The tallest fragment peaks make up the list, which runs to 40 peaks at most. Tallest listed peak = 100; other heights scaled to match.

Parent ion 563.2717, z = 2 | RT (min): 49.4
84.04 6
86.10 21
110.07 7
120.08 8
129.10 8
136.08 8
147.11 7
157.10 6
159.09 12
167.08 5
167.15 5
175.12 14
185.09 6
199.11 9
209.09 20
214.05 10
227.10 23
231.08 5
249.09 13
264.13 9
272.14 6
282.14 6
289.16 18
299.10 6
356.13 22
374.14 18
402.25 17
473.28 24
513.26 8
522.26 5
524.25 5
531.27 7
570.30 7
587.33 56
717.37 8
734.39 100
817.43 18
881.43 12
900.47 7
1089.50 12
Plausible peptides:
* [Acetyl]-TTM[Oxidation]FNALNR - 99%
Mods: acetylation on the N-terminus and oxidation on M3
Calculated mass: 1124.5284 Da
Error: +0.4 ppm
Matched intensity: 67%
Bond coverage: 7 of 8
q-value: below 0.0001
Residues whose order the peaks leave open: T1-T2
Annotation: [(86.10, "L/I immonium"), (120.08, "F immonium"), (175.12, "y1"), (227.10, "b2-H2O"), (231.08, "int(TM[Oxidation]-H2O)"), (249.09, "int(TM[Oxidation])"), (272.14, "y2-NH3"), (289.16, "y2"), (374.14, "b3-H2O"), (402.25, "y3"), (473.28, "y4"), (531.27, "precursor-CH4SO^2"), (570.30, "y5-NH3"), (587.33, "y5"), (717.37, "y6-NH3"), (734.39, "y6"), (817.43, "y7-CH4SO"), (881.43, "y7")]

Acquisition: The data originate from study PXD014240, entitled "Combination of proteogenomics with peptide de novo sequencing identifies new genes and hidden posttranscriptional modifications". The material is from Sordaria macrospora. The sample: strain: R19027 (wild type); genotype: wild type; genome: PRJNA391581; material: mycelium; time: 7 days; medium: BMM liquid medium; method: trypsin digestion, pH 8. Enzyme used for proteolysis: trypsin.